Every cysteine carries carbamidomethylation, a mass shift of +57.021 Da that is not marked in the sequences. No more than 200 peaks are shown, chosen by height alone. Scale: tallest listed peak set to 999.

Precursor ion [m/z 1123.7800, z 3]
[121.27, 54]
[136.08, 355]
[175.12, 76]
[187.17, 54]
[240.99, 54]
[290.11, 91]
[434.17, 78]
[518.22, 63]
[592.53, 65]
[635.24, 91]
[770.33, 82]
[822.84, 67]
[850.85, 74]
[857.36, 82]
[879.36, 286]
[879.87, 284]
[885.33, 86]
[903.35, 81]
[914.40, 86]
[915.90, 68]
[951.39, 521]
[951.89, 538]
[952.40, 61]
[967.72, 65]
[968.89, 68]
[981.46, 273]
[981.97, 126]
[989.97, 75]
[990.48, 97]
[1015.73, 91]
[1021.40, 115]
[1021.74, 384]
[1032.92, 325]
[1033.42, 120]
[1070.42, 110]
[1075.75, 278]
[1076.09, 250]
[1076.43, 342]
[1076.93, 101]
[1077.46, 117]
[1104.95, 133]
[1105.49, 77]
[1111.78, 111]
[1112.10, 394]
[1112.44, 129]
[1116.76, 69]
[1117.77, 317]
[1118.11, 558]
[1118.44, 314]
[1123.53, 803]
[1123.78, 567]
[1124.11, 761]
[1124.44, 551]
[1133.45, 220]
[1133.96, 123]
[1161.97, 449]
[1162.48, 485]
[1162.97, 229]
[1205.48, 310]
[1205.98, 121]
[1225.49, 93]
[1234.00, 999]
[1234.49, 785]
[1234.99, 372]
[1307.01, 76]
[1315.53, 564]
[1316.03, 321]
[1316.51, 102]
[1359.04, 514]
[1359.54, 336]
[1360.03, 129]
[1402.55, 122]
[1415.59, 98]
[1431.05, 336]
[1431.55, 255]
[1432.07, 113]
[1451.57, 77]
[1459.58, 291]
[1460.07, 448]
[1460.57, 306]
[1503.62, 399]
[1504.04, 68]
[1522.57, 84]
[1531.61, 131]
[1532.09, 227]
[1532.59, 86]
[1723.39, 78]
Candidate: GSYGSGGSSYGSGGGSYGSGGGGGGHGSYGSGSSSGGYRG, very likely
Modified residues: none | Chemical formula: C135H189N45O58 | Monoisotopic mass: 3368.3223 Da | Explained intensity: 60% | Bond coverage: 18 of 39 | Protein: Keratin, type II cytoskeletal 1 (KRT1, P04264) | Position in protein: 550-589 | Organism: Homo sapiens | Measured neutral mass: 3368.318 Da | Residues the ladder does not order: G1-Y3, G4-G7, G15-S16, G18-S19, H26-G30, S31-G32, G37-G40
Assignments: 770.33 y(8), 914.40 y(10), 1415.59 y(15), 850.85 y(20)^2+, 879.36 y(21)^2+, 951.39 y(23)^2+, 1032.92 y(24)^2+, 1104.95 y(26)^2+, 1133.45 y(27)^2+, 1161.97 y(28)^2+, 1205.48 y(29)^2+, 1234.00 y(30)^2+, 1315.53 y(31)^2+, 1359.04 y(32)^2+, 1402.55 y(33)^2+, 1531.61 y(37)^2+, 903.35 b(10), 1431.05 b(35)^2+, 1459.58 b(36)^2+, 1225.49 y(30)-NH3^2+, 1307.01 y(31)-NH3^2+, 290.11 b(3)-H2O, 434.17 b(5)-H2O, 635.24 b(8)-H2O, 885.33 b(10)-H2O, 1117.77 precursor-H2O^3+, 1123.78 precursor^3+, 136.08 Y immonium, 879.87 y(21)^2+ iso1, 951.89 y(23)^2+ iso1, 952.40 y(23)^2+ iso2, 1033.42 y(24)^2+ iso1, 1118.11 precursor-H2O^3+ iso1, 1118.44 precursor-H2O^3+ iso2, 1124.11 precursor^3+ iso1, 1124.44 precursor^3+ iso2, 1133.96 y(27)^2+ iso1, 1162.48 y(28)^2+ iso1, 1205.98 y(29)^2+ iso1, 1316.03 y(31)^2+ iso1, 1359.54 y(32)^2+ iso1, 1431.55 b(35)^2+ iso1

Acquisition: Origin (species): Homo sapiens. Precursors were fragmented using HCD.